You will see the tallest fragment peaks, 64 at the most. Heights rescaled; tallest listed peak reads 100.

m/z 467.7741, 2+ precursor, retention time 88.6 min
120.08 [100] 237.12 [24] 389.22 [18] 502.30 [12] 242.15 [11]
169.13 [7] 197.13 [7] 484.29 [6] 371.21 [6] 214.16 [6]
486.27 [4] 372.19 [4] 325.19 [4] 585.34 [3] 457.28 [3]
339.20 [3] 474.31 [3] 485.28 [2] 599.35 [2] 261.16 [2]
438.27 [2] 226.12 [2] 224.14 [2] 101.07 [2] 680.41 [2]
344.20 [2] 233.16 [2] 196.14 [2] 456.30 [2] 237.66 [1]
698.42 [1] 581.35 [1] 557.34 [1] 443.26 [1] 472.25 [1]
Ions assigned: 101.07 a1; 120.08 immonium F; 169.13 int PV-CO; 197.13 int PV; 214.16 a2; 224.14 b2-H2O; 233.16 int IF-CO; 237.12 y2; 242.15 b2; 261.16 int IF; 344.20 int PVF; 371.21 b3-H2O; 372.19 b3-NH3; 389.22 b3; 457.28 int FIPV; 474.31 a4; 484.29 b4-H2O; 485.28 b4-NH3; 502.30 b4; 581.35 b5-H2O; 599.35 b5; 680.41 b6-H2O; 698.42 b6
Peptide matches:
  QIFIPVFA (almost certain)
Chemical formula: C48H71N9O10
Theoretical neutral mass: 933.5324 Da
Error: +1.3 ppm
Cleavages seen: 5 of 7
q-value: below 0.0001
Precursor neutral mass: 933.534 Da

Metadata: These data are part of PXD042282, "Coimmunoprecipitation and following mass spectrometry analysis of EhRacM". The sample was obtained from Entamoeba histolytica HM-1:IMSS. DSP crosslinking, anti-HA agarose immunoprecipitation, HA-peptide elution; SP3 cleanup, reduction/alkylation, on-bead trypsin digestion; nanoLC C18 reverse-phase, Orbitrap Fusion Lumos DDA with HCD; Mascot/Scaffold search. Sample conditions: strain: HM-1:IMSS; material: trophozoites; genotype: empty vector (pEhEx-HA mock); treatment: DSP crosslinking; medium: BIS medium; extract: anti-HA co-immunoprecipitation eluate. Enzyme used for proteolysis: trypsin. Spectrometer: Orbitrap Fusion Lumos.